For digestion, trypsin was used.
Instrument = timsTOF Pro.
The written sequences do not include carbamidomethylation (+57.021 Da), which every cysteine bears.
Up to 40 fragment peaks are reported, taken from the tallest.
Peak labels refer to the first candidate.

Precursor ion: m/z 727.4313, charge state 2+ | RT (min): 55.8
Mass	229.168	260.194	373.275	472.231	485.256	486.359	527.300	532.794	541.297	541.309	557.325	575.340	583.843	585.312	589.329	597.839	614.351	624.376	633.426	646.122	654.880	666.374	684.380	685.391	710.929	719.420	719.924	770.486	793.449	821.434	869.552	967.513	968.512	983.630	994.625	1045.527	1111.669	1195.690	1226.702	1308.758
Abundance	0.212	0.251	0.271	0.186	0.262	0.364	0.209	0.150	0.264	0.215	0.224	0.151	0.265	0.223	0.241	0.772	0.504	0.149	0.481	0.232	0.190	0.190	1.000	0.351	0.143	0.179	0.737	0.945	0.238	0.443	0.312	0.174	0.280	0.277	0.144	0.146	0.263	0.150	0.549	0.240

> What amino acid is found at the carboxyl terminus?
K (lysine).

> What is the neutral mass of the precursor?
Using (m/z − 1.00728) × 2, the mass is 1452.848 Da.

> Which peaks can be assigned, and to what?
[(260.194, "y2 +LK"), (373.275, "y3 +L"), (486.359, "y4 +L"), (633.426, "y5 +F"), (770.486, "y6 +H"), (869.552, "y7 +V"), (1111.669, "y9 +EL"), (1226.702, "y10 +D"), (472.231, "b4"), (585.312, "b5 +L"), (684.380, "b6 +V"), (821.434, "b7 +H"), (968.512, "b8 +F"), (541.309, "b9 2+ +L"), (597.839, "b10 2+ +L"), (1308.758, "y11-NH3"), (654.880, "y11-NH3 2+"), (666.374, "b6-H2O"), (532.794, "b9-NH3 2+"), (589.329, "b10-NH3 2+"), (557.325, "a5"), (793.449, "a7")]

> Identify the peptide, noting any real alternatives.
{"KVDELVHFLLLK": "99%"}

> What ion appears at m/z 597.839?
m/z 597.839: b10 2+, the first 10 residues (KVDELVHFLL), charge 2+.

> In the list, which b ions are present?
b4, b5, b6, b7, b8, b9 and b10.

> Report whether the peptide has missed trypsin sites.
Uncut after K1; total 1.

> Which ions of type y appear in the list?
y2, y3, y4, y5, y6, y7, y9 and y10.